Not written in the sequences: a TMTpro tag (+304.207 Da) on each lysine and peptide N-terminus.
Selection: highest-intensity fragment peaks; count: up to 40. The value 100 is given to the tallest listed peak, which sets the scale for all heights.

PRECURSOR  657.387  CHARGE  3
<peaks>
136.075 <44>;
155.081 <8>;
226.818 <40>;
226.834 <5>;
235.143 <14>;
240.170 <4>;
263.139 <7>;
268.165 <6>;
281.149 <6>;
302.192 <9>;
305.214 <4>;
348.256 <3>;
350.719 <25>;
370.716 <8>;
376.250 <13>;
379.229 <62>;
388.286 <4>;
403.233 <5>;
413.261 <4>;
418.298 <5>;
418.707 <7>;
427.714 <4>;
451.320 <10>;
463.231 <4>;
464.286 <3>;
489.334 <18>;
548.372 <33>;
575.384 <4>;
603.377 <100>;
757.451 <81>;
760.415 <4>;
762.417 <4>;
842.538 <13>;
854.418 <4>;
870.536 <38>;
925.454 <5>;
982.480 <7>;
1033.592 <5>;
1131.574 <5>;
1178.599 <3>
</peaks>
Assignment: N[+0.9840]FESAAGLTIIPK
Confidence: moderate
Competing matches: LANATM[+15.9949]RDRIGK [very low]
More than one peptide fits the precursor and some of the fragments.
Marked peaks (first sequence): 548.372 [y2], 451.320 [y1], 982.480 [b7], 925.454 [b6], 854.418 [b5], 305.214 [cleaved tag], 1178.599 [b9-H2O]

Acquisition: Protease: trypsin. Which instrument? Orbitrap Fusion Lumos.